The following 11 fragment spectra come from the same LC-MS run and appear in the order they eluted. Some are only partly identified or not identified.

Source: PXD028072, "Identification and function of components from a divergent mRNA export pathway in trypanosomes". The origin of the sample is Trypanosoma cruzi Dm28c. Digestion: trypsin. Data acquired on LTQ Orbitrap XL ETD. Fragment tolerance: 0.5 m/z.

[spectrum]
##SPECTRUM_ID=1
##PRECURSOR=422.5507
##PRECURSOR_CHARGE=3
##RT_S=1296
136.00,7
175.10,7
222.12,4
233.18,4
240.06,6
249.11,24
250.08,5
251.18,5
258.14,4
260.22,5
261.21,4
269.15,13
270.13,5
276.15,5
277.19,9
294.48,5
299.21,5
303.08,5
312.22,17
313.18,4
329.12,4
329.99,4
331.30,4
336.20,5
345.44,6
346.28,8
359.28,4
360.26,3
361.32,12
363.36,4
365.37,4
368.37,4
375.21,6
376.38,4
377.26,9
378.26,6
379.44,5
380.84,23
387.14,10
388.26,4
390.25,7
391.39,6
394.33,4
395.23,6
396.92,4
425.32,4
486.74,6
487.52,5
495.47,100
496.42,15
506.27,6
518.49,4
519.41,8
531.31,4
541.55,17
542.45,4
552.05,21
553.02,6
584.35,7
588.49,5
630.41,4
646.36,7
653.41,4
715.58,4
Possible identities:
1. YINDNKLEEK: firm, 99%
Mods: none | Bond coverage: 5 of 9
Peak labels:
m/z 249.11: a(2)+
m/z 276.15: y(2)+
m/z 277.19: b(2)+
m/z 380.84: y(6)++
m/z 387.14: y(3)-H2O+
m/z 495.47: y(8)++
m/z 506.27: b(4)+
m/z 552.05: y(9)++
m/z 646.36: y(5)+

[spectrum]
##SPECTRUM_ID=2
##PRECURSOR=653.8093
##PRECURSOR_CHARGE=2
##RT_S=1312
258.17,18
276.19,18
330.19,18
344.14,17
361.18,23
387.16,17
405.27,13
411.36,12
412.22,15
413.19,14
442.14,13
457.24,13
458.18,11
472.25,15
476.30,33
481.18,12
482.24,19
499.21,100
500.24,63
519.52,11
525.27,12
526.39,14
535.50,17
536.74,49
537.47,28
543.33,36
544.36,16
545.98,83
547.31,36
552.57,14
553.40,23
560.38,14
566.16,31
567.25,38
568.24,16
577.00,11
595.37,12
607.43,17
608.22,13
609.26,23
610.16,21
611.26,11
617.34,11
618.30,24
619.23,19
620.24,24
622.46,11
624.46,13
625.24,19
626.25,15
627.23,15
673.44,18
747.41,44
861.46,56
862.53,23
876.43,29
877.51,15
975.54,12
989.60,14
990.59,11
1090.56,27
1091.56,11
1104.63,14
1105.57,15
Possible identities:
1. SETQNISAAEEK: firm, 99%
Mods: none | Bond coverage: 9 of 11
Peak labels:
m/z 258.17: y(2)-H2O+
m/z 276.19: y(2)+
m/z 405.27: y(3)+
m/z 476.30: y(4)+
m/z 543.33: b(5)-NH3+
m/z 544.36: b(5)-NH3+ isotope
m/z 545.98: y(10)++
m/z 547.31: y(5)+
m/z 560.38: b(5)+
m/z 617.34: y(6)-NH3+
m/z 673.44: b(6)+
m/z 747.41: y(7)+
m/z 861.46: y(8)+
m/z 862.53: y(8)+ isotope
m/z 989.60: y(9)+
m/z 990.59: y(9)+ isotope
m/z 1090.56: y(10)+
m/z 1091.56: y(10)+ isotope

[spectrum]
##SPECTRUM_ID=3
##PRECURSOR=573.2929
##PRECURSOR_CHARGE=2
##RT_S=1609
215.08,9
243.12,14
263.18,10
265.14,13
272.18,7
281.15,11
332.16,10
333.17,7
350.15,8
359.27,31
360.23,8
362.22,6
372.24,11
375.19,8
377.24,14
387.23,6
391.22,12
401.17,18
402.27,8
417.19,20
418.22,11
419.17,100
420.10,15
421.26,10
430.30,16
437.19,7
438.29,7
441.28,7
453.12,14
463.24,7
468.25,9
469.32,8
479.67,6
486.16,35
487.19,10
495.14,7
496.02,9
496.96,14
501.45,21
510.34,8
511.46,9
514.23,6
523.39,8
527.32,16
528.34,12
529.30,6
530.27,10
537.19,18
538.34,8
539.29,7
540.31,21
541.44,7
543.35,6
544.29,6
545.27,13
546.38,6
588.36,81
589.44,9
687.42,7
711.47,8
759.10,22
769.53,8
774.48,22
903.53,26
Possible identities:
1. LEESVSAASPR: firm, 99%
Mods: none | Bond coverage: 8 of 10
Peak labels:
m/z 243.12: b(2)+
m/z 272.18: y(2)+
m/z 359.27: y(3)+
m/z 360.23: y(3)+ isotope
m/z 372.24: b(3)+
m/z 430.30: y(4)+
m/z 441.28: b(4)-H2O+
m/z 501.45: y(5)+
m/z 540.31: b(5)-H2O+
m/z 541.44: b(5)-H2O+ isotope
m/z 588.36: y(6)+
m/z 589.44: y(6)+ isotope
m/z 687.42: y(7)+
m/z 769.53: b(8)-H2O+
m/z 774.48: y(8)+
m/z 903.53: y(9)+

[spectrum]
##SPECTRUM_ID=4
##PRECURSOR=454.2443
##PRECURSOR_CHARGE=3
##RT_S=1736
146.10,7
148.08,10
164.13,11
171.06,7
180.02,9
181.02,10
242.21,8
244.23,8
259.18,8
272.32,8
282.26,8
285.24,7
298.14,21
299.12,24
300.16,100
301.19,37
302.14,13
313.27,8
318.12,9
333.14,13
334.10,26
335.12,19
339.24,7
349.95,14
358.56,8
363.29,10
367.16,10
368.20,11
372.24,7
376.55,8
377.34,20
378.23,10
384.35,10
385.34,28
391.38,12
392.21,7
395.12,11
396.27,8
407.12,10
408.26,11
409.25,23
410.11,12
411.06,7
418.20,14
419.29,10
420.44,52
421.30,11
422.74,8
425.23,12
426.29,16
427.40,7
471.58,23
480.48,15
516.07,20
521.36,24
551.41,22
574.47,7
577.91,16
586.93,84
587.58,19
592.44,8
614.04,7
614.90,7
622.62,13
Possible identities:
1. VAAAATAAAAATGSTR: firm, 98%
Mods: none | Bond coverage: 8 of 15
Peak labels:
m/z 171.06: b(2)+
m/z 242.21: b(3)+
m/z 259.18: y(2)-NH3+
m/z 285.24: a(4)+
m/z 313.27: b(4)+
m/z 349.95: b(9)++
m/z 363.29: y(3)+
m/z 384.35: b(5)+
m/z 385.34: b(10)++
m/z 420.44: y(4)+ or b(11)++
m/z 521.36: y(5)+
m/z 586.93: y(14)-H2O++
m/z 592.44: y(6)+

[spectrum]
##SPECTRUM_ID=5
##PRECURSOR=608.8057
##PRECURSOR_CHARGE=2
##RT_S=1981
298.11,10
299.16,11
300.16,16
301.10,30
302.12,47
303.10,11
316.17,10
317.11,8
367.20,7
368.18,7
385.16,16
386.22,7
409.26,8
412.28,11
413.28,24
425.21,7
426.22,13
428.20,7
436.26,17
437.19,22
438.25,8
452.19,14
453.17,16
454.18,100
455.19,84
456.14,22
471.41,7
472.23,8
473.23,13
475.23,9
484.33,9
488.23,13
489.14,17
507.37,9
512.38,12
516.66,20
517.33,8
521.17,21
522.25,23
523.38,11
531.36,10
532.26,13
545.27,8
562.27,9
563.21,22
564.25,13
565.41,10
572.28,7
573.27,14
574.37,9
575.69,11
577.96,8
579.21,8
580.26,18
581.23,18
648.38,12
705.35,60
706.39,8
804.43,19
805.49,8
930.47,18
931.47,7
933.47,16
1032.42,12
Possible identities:
1. ALVEVGGEEDAK: firm, 99%
Mods: none | Bond coverage: 5 of 11
Peak labels:
m/z 413.28: b(4)+
m/z 484.33: a(5)+
m/z 512.38: b(5)+
m/z 573.27: y(5)-H2O+ or y(11)++
m/z 648.38: y(6)+
m/z 705.35: y(7)+
m/z 706.39: y(7)+ isotope
m/z 804.43: y(8)+
m/z 805.49: y(8)+ isotope
m/z 933.47: y(9)+
m/z 1032.42: y(10)+

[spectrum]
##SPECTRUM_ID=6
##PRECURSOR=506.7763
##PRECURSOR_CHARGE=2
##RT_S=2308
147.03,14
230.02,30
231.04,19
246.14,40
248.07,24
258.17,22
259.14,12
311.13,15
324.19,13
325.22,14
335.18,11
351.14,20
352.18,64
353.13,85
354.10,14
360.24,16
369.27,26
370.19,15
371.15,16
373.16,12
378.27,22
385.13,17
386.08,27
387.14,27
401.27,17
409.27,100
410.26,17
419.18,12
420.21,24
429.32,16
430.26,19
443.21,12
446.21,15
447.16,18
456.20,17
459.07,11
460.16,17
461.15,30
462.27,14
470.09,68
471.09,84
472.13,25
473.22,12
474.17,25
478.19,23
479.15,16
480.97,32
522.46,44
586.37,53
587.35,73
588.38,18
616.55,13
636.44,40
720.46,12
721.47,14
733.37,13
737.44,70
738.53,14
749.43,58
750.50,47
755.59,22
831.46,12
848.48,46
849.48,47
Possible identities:
1. QFTNLYVK: firm, 99%
Mods: none | Bond coverage: 6 of 7
Peak labels:
m/z 147.03: y(1)+
m/z 246.14: y(2)+
m/z 248.07: a(2)+
m/z 258.17: b(2)-H2O+
m/z 360.24: b(3)-NH3+ or y(6)-H2O++
m/z 369.27: y(6)++
m/z 409.27: y(3)+
m/z 410.26: y(3)+ isotope
m/z 474.17: b(4)-NH3+
m/z 522.46: y(4)+
m/z 587.35: b(5)-NH3+
m/z 588.38: b(5)-NH3+ isotope
m/z 636.44: y(5)+
m/z 720.46: y(6)-NH3+
m/z 737.44: y(6)+
m/z 738.53: y(6)+ isotope
m/z 749.43: b(6)-H2O+
m/z 848.48: b(7)-H2O+
m/z 849.48: b(7)-NH3+

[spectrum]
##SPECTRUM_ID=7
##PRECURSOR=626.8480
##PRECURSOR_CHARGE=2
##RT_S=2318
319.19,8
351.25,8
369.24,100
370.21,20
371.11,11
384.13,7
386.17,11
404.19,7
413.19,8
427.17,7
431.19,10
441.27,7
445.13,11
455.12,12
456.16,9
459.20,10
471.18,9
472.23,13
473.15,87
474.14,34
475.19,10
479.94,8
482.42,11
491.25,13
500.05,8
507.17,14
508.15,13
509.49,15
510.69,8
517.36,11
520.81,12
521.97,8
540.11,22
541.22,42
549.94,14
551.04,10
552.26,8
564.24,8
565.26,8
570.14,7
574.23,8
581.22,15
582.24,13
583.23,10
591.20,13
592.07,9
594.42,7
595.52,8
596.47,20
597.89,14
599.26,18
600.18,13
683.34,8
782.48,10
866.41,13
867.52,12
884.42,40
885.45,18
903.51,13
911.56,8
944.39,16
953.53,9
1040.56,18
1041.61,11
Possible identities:
1. IVEESVNLPPR: firm, 99%
Mods: none | Bond coverage: 6 of 10
Peak labels:
m/z 351.25: y(3)-H2O+
m/z 369.24: y(3)+
m/z 370.21: y(3)+ isotope
m/z 471.18: b(4)+
m/z 482.42: y(4)+
m/z 520.81: y(9)++
m/z 596.47: y(5)+
m/z 782.48: y(7)+
m/z 866.41: b(8)-H2O+
m/z 884.42: b(8)+
m/z 885.45: b(8)+ isotope
m/z 911.56: y(8)+
m/z 1040.56: y(9)+
m/z 1041.61: y(9)+ isotope

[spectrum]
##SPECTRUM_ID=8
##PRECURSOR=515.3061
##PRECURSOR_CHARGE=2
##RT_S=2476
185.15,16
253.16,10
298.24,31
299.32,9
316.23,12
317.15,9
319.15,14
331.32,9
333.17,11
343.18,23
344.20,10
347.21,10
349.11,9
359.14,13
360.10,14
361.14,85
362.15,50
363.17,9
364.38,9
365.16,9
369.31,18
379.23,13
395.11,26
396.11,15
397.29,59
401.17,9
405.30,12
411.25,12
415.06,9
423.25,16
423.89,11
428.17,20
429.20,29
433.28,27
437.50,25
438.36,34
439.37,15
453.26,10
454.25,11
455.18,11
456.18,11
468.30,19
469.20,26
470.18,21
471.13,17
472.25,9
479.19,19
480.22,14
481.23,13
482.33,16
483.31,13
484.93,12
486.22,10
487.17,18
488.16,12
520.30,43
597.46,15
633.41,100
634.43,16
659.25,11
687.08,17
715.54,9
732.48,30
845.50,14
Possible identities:
1. ALLVLSNSGR: firm, 99%
Mods: none | Bond coverage: 6 of 9
Peak labels:
m/z 185.15: b(2)+
m/z 298.24: b(3)+
m/z 319.15: y(3)+
m/z 369.31: a(4)+
m/z 379.23: b(4)-H2O+
m/z 397.29: b(4)+
m/z 423.25: y(8)++
m/z 433.28: y(4)+
m/z 520.30: y(5)+
m/z 597.46: b(6)+
m/z 633.41: y(6)+
m/z 634.43: y(6)+ isotope
m/z 732.48: y(7)+
m/z 845.50: y(8)+

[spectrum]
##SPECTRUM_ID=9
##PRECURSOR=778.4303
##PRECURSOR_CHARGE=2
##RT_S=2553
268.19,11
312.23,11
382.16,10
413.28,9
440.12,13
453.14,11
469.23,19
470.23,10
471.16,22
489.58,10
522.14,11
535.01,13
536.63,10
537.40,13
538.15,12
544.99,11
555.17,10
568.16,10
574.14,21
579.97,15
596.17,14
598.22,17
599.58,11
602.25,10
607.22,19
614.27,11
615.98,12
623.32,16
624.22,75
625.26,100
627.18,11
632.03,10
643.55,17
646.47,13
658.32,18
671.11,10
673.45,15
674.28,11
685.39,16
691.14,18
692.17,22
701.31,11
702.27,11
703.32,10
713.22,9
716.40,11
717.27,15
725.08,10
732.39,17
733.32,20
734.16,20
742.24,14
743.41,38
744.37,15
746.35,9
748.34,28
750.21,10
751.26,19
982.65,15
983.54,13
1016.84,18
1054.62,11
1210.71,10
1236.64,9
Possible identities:
1. RLESGVQIVSGTPGR: good, 90%
Mods: none | Bond coverage: 2 of 14
Peak labels:
m/z 312.23: y(3)-NH3+
m/z 382.16: b(3)-NH3+
m/z 413.28: y(4)-NH3+
m/z 469.23: b(4)-NH3+ or y(5)-H2O+
m/z 624.22: b(6)-H2O+
m/z 625.26: b(6)-NH3+
m/z 673.45: y(7)+
m/z 982.65: b(9)+
m/z 1210.71: b(12)-NH3+

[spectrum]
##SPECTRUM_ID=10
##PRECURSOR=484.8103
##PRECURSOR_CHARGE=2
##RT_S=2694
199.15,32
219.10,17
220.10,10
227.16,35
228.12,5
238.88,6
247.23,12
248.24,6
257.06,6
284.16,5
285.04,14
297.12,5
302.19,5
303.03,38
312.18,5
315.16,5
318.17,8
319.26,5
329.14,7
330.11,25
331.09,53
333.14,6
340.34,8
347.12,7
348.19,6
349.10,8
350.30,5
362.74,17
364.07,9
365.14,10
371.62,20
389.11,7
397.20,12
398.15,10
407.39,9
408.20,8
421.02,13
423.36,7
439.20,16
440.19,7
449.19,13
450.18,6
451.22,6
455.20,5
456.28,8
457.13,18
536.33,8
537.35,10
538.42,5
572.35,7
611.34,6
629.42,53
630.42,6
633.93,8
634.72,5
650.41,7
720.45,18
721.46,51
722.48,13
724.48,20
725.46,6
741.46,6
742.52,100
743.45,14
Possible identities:
1. LLIGTPGIGK: fair, 75%
2. ILIGTPGIGK: speculative, 15%
Peak labels (first sequence):
m/z 199.15: a(2)+
m/z 227.16: b(2)+
m/z 312.18: a(3)+
m/z 340.34: b(3)+
m/z 397.20: b(4)+
m/z 572.35: y(6)+
m/z 611.34: y(7)-H2O+
m/z 629.42: y(7)+
m/z 630.42: y(7)+ isotope
m/z 724.48: y(8)-H2O+
m/z 742.52: y(8)+
m/z 743.45: y(8)+ isotope

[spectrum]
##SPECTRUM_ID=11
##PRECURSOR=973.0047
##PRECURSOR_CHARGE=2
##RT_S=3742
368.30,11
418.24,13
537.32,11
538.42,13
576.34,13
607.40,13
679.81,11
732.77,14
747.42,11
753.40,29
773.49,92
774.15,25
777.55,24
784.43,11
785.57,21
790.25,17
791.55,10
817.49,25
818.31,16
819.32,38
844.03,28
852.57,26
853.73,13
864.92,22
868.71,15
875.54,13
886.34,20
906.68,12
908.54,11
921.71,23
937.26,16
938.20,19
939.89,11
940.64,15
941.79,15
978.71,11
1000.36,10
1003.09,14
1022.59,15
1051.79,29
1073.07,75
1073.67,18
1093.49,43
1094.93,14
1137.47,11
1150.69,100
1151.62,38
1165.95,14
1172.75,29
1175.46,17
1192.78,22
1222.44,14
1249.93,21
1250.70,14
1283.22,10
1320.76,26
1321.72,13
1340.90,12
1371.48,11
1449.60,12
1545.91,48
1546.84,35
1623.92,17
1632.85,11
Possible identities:
1. GLAASPGAAVGQIVFDADSAK: good, 90%
Mods: none | Bond coverage: 6 of 20
Peak labels:
m/z 607.40: b(8)-H2O+
m/z 753.40: y(7)+
m/z 773.49: y(16)++
m/z 777.55: b(10)-H2O+
m/z 852.57: b(11)+ or y(8)+
m/z 1093.49: y(10)+
m/z 1150.69: y(11)+
m/z 1151.62: y(11)+ isotope
m/z 1192.78: b(14)+
m/z 1320.76: y(13)+
m/z 1321.72: y(13)+ isotope
m/z 1545.91: y(16)+
m/z 1546.84: y(16)+ isotope
m/z 1623.92: b(18)-NH3+
m/z 1632.85: y(17)+